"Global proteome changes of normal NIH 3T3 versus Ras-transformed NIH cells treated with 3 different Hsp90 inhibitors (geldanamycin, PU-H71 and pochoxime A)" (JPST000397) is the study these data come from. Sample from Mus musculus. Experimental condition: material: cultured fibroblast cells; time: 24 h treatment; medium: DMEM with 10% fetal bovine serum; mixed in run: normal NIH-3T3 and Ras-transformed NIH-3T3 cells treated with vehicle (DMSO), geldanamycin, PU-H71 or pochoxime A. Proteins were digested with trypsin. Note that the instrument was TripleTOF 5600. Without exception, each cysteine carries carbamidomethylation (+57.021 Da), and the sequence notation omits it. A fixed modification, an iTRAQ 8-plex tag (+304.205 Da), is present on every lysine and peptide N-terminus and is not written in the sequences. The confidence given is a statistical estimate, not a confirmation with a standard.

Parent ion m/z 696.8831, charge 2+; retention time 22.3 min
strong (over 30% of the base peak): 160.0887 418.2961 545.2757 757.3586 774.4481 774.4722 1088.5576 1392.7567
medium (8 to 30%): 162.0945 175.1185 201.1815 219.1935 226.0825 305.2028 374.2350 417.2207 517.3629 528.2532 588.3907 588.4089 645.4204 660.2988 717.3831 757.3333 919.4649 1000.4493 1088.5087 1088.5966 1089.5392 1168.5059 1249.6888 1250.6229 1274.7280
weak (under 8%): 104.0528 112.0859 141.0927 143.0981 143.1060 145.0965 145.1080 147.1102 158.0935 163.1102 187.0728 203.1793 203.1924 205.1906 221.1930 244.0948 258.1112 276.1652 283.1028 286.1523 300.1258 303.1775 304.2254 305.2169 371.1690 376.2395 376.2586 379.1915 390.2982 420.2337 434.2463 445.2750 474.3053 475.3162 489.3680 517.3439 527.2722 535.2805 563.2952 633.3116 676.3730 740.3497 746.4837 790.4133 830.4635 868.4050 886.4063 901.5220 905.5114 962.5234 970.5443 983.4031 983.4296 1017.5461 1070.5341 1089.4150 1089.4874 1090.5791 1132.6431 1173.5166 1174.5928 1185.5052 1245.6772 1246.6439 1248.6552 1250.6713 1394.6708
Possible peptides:
  AVLGDDEITR 0.90
Modified residues: only the fixed ones
Formula: C52[13C]7H101N16[15N]O21
Monoisotopic mass: 1391.7563 Da
Share of listed intensity explained: 16%
Bond coverage: 5 of 9
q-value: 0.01
Neutral mass: 1391.752 Da
Fragment ions:
| m/z | ion |
|---|---|
| 1392.7567 | p |
| 175.1185 | y1 |
| 645.4204 | b4 |
| 158.0935 | y1-NH3 |
| 475.3162 | b2 |
| 276.1652 | y2 |
| 112.0859 | R-NH3 immonium |
| 633.3116 | y5 |